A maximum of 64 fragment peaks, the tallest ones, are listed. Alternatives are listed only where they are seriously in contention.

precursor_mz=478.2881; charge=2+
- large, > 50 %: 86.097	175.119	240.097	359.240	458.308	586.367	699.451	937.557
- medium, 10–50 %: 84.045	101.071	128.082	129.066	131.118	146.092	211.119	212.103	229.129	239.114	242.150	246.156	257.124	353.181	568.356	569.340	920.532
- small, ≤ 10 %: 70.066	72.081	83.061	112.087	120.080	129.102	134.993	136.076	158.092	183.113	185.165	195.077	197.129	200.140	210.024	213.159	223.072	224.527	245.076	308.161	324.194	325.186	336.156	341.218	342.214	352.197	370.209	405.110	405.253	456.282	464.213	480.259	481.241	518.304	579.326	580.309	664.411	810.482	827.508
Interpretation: QQLQVLAR
Estimated confidence: secure, 99%
Could also be: none in contention
Modifications: none
Calculated mass: 954.5611 Da
Error: +0.6 ppm
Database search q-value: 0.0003
Protein match: Fatty acid synthase subunit alpha (FAS2, P19097)
Protein's organism: Saccharomyces cerevisiae
Residues whose order the peaks leave open: none
Fragment annotation: 699.451: y6, 458.308: y4, 86.097: L/I immonium, 586.367: y5, 359.240: y3, 175.119: y1, 240.097: b2-NH3, 239.114: b2-H2O, 246.156: y2, 353.181: b3-NH3, 101.071: a1, 242.150: int(QL), 569.340: y5-NH3, 84.045: Q-NH3 immonium, 257.124: b2, 229.129: a2, 370.209: b3, 352.197: b3-H2O, 342.214: a3, 72.081: V immonium, 480.259: b4-H2O, 579.326: b5-H2O, 213.159: int(VL), 158.092: y1-NH3, 341.218: int(LQV), 481.241: b4-NH3, 827.508: y7, 112.087: R-NH3 immonium, 580.309: b5-NH3, 185.165: int(VL-CO), 810.482: y7-NH3

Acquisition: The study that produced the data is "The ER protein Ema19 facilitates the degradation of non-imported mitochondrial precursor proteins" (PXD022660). The study's record names Chlamydomonas reinhardtii and Saccharomyces cerevisiae. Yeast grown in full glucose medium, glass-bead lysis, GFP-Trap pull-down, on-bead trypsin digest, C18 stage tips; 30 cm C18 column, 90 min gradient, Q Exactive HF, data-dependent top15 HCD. Sample details: material: cell lysate; medium: full medium with 2% glucose; extract: GFP-Trap co-immunoprecipitation, on-bead tryptic digest. The peptides result from digestion with trypsin. Instrument for these spectra: Q Exactive HF. These are deconvoluted peaks, so an ion of higher charge, the precursor included, can appear at its 1+ m/z.